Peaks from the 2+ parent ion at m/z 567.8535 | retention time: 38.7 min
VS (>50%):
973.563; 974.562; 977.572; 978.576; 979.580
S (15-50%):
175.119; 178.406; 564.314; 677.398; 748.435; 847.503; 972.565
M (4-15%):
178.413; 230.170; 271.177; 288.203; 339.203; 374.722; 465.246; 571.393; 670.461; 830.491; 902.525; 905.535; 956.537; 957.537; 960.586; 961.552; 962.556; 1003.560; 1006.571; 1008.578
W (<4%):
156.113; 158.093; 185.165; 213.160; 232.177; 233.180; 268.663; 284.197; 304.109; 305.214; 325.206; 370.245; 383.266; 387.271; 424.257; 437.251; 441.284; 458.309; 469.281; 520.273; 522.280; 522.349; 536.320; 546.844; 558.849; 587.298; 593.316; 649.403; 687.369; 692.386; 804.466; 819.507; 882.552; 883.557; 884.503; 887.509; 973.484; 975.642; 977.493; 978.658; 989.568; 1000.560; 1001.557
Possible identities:
1. [+304.2071]-C[+57.0215]VIAVIR - 99%
Mods: a TMTpro tag on the N-terminus and carbamidomethylation on C1 | Chemical formula: C44[13C]7H92N12[15N]2O12S | Calculated monoisotopic mass: 1133.6915 Da | Precursor error: +0.8 ppm | Intensity explained: 28% | Bonds covered: 6 of 6 | Protein match: Inositol hexakisphosphate and diphosphoinositol-pentakisphosphate kinase 2 (PPIP5K2, O43314) | Observed mass: 1133.692 Da | Residues whose order the peaks leave open: none
Peak identities: 158.093 y1-NH3 | 175.119 y1 | 271.177 y2-NH3 | 284.197 internal VIA | 288.203 y2 | 305.214 intact tag | 370.245 y3-NH3 | 383.266 internal VIAV | 387.271 y3 | 437.251 a1 | 441.284 y4-NH3 | 458.309 y4 | 465.246 b1 | 536.320 a2 | 558.849 p-H2O++ | 564.314 b2 | 571.393 y5 | 649.403 a3 | 670.461 y6 | 677.398 b3 | 748.435 b4 | 819.507 a5 | 847.503 b5 | 960.586 b6

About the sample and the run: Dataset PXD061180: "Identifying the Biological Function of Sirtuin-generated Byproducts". Species sampled: Homo sapiens. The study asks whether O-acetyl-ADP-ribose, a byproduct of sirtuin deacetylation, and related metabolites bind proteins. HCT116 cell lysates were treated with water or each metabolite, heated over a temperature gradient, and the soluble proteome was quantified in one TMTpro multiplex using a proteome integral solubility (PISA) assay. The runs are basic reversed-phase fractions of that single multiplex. Sample details: strain: HCT116; material: cell lysate; extract: soluble fraction after 48-58 °C heat gradient; multiplexed treatments: water control, O-acetyl-ADP-ribose, ADP-ribose, nicotinamide, NAD, AMP (1 mM each). Cleavage enzyme: trypsin. Measured on Orbitrap Fusion Lumos (HCD).